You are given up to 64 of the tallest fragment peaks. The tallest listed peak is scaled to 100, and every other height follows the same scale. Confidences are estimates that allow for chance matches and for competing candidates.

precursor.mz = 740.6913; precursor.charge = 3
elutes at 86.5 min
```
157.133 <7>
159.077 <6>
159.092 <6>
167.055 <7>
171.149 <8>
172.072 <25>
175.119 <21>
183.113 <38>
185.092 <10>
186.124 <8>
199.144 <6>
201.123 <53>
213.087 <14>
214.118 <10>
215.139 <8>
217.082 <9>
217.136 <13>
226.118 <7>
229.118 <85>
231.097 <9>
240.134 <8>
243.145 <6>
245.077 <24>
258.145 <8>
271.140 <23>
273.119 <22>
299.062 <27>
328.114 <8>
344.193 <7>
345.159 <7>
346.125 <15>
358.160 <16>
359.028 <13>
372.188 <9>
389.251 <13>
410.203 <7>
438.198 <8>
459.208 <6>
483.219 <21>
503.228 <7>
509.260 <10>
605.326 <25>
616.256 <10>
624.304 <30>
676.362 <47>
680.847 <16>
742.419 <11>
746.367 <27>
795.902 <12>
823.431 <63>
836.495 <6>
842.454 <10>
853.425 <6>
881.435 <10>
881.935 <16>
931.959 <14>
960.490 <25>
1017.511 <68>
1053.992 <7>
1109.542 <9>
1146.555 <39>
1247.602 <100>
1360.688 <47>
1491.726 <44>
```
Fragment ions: y1 at 175.119; y3 at 389.251; y5 at 605.326; y6 at 676.362; y7 at 823.431; y8 at 960.490; y9 at 1017.511; y9++ at 509.260; y10 at 1146.555; y11 at 1247.602; y11++ at 624.304; y12 at 1360.688; y12++ at 680.847; y13 at 1491.726; y13++ at 746.367; y14++ at 795.902; y16++ at 881.435; y17++ at 931.959; y19++ at 1053.992; b2 at 229.118; b3 at 358.160; b4 at 459.208; y3-H2O++ at 186.124; a2 at 201.123; internal-TG at 159.077; internal-GN at 172.072; internal-ET-H2O at 213.087; internal-NV at 214.118; internal-IT at 215.139; internal-SE at 217.082; internal-ET at 231.097; internal-DE at 245.077; internal-GNV at 271.140; internal-TGN at 273.119; internal-DET-H2O at 328.114; internal-NVM at 345.159; internal-DET at 346.125; internal-TGNV at 372.188; y16++ iso1 at 881.935
Suggested sequence: LDETGNVMITEGHFASETIR
Confidence in the match: 99%
Other contenders: none
PTMs: none
Chemical formula: C94H150N26O34S
Monoisotopic mass: 2219.0528 Da
Precursor mass error: -0.3 ppm
Backbone bonds with an ion: 16 of 19
Taxon: Dicentrarchus labrax

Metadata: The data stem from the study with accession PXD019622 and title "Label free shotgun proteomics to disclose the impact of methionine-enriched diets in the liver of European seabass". The material is from Dicentrarchus labrax. Sample conditions: material: liver; time: 85 days of feeding. The protease here was trypsin. The peptides were measured on Q Exactive.